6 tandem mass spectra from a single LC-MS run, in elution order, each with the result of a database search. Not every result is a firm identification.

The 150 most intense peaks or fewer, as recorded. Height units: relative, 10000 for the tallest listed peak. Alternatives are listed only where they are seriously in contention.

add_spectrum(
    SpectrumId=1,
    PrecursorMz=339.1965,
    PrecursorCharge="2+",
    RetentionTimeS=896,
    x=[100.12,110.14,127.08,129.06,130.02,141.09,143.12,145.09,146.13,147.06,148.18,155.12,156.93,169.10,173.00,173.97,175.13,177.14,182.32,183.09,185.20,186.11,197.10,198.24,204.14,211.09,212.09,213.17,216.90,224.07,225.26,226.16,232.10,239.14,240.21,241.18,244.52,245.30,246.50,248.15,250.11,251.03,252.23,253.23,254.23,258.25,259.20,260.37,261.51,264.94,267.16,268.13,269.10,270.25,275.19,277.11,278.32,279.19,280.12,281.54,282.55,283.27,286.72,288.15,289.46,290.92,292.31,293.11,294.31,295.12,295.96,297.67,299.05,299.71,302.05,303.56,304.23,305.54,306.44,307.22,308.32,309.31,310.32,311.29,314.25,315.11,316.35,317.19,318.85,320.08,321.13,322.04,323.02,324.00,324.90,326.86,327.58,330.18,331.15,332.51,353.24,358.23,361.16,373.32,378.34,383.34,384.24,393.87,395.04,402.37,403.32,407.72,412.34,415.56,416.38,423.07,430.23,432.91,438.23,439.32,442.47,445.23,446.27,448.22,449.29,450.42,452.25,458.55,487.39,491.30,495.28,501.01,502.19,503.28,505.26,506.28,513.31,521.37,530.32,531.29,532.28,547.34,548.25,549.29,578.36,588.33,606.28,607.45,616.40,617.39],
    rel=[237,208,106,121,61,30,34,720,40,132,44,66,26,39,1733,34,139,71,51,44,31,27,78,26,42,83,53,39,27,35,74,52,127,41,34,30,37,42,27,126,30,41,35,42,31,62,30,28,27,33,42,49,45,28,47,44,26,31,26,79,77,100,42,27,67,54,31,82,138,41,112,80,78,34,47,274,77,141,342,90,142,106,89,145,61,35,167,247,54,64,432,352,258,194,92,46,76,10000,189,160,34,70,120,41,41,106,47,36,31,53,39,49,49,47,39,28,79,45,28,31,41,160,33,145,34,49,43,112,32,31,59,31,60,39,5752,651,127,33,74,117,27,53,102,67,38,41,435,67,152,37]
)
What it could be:
1. ATGSITK (prob. 0.95)
Monoisotopic mass: 676.3756 Da
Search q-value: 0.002
From protein: Sulfate ABC transporter substrate-binding lipoprotein SubI (subI, A0A2I7W9F4)
Fragment annotation:
- y5, 505.26
- y6, 606.28
- y6++, 303.56
- b2, 173.00
- b4, 317.19
- a2, 145.09
- prec-H2O++, 330.18
- y5 iso1, 506.28
- y6 iso1, 607.45

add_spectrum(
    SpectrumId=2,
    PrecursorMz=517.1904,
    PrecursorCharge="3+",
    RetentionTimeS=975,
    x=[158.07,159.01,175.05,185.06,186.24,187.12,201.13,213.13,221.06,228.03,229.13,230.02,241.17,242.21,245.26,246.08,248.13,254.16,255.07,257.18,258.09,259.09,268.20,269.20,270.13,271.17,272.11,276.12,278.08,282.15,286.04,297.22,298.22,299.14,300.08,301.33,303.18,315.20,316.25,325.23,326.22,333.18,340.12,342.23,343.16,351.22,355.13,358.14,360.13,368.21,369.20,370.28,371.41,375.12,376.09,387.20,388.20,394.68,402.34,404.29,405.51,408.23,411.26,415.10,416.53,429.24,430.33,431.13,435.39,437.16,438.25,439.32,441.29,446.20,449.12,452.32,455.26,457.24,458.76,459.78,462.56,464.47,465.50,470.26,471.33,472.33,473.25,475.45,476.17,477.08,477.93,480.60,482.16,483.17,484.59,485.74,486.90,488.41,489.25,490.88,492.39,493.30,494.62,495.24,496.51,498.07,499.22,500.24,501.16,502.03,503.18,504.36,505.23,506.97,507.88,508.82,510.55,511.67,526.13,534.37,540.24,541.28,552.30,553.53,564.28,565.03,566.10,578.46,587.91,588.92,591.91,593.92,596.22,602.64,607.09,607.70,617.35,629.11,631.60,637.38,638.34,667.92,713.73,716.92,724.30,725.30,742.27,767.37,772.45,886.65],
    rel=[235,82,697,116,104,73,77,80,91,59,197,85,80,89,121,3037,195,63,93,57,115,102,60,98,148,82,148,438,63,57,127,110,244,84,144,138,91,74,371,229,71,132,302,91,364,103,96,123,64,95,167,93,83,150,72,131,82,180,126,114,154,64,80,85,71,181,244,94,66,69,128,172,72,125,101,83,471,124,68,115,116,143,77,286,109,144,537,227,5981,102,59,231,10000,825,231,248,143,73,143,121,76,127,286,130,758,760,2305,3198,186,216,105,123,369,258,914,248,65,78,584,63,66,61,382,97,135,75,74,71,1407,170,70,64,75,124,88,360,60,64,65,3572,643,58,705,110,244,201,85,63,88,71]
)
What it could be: no confident match

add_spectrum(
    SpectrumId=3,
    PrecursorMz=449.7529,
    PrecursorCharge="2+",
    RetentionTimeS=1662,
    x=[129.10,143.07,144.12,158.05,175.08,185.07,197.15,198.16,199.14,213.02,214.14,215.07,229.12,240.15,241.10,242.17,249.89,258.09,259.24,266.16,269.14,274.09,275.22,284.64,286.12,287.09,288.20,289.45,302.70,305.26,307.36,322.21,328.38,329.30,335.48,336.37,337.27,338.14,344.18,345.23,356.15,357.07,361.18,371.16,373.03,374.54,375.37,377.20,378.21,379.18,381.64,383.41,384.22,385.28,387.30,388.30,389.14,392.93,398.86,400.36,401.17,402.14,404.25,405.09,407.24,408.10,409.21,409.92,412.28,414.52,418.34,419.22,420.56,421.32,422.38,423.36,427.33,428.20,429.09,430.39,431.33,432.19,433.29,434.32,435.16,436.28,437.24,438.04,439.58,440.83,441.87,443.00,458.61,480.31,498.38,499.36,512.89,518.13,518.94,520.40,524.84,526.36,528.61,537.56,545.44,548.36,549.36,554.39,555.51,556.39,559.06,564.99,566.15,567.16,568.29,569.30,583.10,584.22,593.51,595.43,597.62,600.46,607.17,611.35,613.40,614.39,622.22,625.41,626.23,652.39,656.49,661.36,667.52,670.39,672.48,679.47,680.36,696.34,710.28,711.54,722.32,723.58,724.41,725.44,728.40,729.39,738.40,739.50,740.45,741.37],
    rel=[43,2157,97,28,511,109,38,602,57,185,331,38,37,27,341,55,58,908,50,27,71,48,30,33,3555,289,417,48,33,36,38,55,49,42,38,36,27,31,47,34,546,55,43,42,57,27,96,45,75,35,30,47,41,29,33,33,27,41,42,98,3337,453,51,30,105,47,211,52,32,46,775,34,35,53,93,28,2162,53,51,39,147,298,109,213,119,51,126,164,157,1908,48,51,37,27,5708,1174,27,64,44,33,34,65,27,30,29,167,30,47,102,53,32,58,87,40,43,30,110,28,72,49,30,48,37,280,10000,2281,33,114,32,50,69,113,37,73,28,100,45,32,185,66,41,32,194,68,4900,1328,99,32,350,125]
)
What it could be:
1. PDAVDLLR (prob. 0.30)
2. something else (prob. 0.70)
Fragment annotation:
- y1, 175.08
- y2, 288.20
- b6, 611.35
- y3 or y7++, 401.17
- prec-H2O++, 440.83

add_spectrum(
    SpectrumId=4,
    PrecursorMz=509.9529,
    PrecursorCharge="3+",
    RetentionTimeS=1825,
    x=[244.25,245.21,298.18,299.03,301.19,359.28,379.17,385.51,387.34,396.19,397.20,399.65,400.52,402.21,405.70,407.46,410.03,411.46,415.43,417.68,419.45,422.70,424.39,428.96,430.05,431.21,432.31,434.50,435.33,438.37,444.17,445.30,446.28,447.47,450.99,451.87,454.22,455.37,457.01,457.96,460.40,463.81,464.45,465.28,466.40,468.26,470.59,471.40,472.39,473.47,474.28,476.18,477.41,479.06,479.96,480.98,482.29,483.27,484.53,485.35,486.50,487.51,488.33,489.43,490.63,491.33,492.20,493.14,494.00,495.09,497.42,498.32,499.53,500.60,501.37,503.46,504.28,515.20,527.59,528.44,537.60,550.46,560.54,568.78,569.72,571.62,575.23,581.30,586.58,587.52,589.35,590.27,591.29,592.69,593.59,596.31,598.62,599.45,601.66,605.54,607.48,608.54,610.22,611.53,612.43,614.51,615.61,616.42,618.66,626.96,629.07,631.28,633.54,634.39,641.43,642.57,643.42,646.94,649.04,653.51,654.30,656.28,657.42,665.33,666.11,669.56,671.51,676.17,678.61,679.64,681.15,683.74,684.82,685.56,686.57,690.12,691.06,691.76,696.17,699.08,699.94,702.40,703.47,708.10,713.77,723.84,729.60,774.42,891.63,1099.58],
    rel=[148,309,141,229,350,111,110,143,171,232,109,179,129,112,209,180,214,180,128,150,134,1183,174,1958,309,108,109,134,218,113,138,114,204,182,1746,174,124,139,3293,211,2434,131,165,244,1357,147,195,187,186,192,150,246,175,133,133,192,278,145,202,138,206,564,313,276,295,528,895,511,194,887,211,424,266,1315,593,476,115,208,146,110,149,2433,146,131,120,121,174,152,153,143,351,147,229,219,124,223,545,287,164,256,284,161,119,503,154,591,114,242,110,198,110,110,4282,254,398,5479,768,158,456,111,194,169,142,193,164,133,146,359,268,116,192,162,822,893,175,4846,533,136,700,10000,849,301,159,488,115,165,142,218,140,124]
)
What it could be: no reliable match

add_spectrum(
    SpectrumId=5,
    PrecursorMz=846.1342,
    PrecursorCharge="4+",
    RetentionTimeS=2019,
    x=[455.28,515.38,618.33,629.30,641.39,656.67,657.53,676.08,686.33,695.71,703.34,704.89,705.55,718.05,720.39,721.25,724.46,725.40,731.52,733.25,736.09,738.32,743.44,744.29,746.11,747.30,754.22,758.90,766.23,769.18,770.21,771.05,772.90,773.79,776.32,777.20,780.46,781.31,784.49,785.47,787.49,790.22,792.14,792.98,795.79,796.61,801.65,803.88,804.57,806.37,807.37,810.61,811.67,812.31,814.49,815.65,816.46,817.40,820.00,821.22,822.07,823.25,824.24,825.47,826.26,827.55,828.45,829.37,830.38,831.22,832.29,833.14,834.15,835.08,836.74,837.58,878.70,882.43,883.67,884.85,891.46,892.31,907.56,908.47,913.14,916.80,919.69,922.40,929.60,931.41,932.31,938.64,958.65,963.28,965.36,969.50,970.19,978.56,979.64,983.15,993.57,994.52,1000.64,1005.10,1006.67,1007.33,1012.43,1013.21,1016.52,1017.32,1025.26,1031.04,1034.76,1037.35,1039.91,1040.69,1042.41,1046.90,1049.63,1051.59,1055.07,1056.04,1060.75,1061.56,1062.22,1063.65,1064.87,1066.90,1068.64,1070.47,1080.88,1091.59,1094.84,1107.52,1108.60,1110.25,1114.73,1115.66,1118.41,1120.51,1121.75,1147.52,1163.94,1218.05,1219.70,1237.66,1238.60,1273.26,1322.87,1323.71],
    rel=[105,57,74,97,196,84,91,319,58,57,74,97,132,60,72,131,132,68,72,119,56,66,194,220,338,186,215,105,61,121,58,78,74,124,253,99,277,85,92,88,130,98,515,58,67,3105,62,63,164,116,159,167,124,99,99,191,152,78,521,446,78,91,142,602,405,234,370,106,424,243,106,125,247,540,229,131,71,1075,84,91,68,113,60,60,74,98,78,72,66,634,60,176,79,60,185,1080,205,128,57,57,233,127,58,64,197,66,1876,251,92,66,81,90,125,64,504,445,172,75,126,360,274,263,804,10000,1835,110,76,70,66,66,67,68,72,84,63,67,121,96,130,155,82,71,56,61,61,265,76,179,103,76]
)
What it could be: unidentified

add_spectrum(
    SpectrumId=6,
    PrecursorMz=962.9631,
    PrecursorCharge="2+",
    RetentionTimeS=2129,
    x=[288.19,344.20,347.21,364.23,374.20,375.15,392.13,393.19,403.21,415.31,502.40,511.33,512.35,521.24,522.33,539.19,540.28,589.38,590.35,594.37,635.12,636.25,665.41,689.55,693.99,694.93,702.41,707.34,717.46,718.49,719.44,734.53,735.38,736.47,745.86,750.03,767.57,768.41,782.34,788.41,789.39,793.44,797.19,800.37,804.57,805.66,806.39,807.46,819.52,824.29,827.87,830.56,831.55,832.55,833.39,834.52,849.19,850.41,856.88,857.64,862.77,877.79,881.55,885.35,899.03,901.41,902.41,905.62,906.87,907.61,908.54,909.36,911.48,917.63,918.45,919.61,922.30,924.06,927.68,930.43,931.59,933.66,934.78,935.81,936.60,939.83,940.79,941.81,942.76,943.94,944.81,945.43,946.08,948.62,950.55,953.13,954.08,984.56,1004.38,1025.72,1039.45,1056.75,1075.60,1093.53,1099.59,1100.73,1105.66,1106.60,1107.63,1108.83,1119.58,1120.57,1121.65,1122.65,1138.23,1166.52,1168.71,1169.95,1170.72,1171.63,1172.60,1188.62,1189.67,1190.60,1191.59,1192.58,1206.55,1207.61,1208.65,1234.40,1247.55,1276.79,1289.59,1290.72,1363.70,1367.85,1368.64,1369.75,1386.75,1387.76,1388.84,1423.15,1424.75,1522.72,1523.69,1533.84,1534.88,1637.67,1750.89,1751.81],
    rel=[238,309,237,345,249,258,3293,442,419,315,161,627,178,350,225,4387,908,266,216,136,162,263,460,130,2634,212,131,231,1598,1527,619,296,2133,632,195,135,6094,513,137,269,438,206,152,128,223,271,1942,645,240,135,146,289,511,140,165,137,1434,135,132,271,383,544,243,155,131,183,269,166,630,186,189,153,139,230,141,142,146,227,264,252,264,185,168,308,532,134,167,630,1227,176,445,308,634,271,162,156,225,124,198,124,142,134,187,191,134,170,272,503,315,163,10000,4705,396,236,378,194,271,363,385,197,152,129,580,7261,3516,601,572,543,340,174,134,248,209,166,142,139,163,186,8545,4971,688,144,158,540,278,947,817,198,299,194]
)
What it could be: no confident match

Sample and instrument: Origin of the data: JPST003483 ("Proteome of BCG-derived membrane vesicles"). The sample derives from Mycobacterium tuberculosis variant bovis BCG. The sample: strain: BCG; material: membrane vesicles; extract: SDS-PAGE in-gel tryptic digest. Protease: trypsin. The instrument was LTQ Orbitrap Velos Pro. Fragments were measured at unit resolution, so match them within 0.5 m/z.